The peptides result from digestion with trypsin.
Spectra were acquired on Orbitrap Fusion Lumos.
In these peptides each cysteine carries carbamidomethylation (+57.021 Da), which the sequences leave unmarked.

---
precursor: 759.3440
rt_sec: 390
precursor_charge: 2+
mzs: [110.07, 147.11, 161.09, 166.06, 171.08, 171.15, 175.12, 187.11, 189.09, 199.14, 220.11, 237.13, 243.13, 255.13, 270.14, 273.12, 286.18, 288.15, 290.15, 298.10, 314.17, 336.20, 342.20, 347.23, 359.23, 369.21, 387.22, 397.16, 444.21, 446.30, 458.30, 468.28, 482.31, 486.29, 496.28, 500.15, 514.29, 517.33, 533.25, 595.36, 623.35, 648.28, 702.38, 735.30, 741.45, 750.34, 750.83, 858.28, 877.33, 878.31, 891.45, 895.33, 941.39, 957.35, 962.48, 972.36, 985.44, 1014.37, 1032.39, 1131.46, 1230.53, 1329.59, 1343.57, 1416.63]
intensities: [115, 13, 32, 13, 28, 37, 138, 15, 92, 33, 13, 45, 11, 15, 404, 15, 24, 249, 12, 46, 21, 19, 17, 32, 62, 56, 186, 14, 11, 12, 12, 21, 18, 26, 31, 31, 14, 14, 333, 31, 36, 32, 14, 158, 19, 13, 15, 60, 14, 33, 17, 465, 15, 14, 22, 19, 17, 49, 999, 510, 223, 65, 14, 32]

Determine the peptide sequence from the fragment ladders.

The precursor sits at m/z 759.3440 with charge 2+, so the neutral mass is 1516.673 Da.

The y series goes from the C-terminus, and its starting value is water plus a proton (19.018):
y1 175.12: +156.10 = R
y2 290.15: +115.03 = D
y4 533.25: +243.10 = a gap that fits D + Q, or E + N, or G + W (order open)
y5 648.28: +115.03 = D
y6 735.30: +87.02 = S
y7 895.33: +160.03 = C(+57.02)
y8 1032.39: +137.06 = H
y9 1131.46: +99.07 = V
y10 1230.53: +99.07 = V
y11 1329.59: +99.06 = V
y12 1416.63: +87.04 = S
Whole peptide (MH+) minus the last y ion: 101.05 = T

b series, read from the N-terminus, starting from a proton (1.007):
b2 189.09: +188.08 = a gap that fits S + T (order open)
b3 288.15: +99.06 = V
b4 387.22: +99.07 = V
b5 486.29: +99.07 = V
b6 623.35: +137.06 = H
b ion 985.44: +362.09 = a stretch that the mass alone does not identify
b ion 1343.57: +358.13 = a stretch that the mass alone does not identify
From the last b ion to the whole peptide (MH+, less water): 156.10 = R

Combined: TSVVVHCSD[243.10]DR. These steps give only the mass of each gap.

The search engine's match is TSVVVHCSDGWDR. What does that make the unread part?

GW weighs 243.101, for the gap of 243.10.
The peptide's calculated mass is 1516.673 Da.

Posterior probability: 99%
Peaks accounted for:
110.07 → Imm-H
161.09 → a2
171.08 → b2-H2O
171.15 → internal-VV-CO
175.12 → y1
187.11 → internal-SV
189.09 → b2
199.14 → internal-VV
237.13 → internal-VH
270.14 → b3-H2O
273.12 → y2-NH3
286.18 → internal-SVV
288.15 → b3
290.15 → y2
298.10 → internal-HC
336.20 → internal-VVH
359.23 → a4
369.21 → b4-H2O
387.22 → b4
397.16 → internal-VHC
458.30 → a5
468.28 → b5-H2O
486.29 → b5
500.15 → internal-HCSD
533.25 → y4
595.36 → a6
623.35 → b6
648.28 → y5
735.30 → y6
750.34 → p-H2O++
750.83 → p-NH3++
877.33 → y7-H2O
878.31 → y7-NH3
895.33 → y7
985.44 → b9
1014.37 → y8-H2O
1032.39 → y8
1131.46 → y9
1230.53 → y10
1329.59 → y11
1343.57 → b12
1416.63 → y12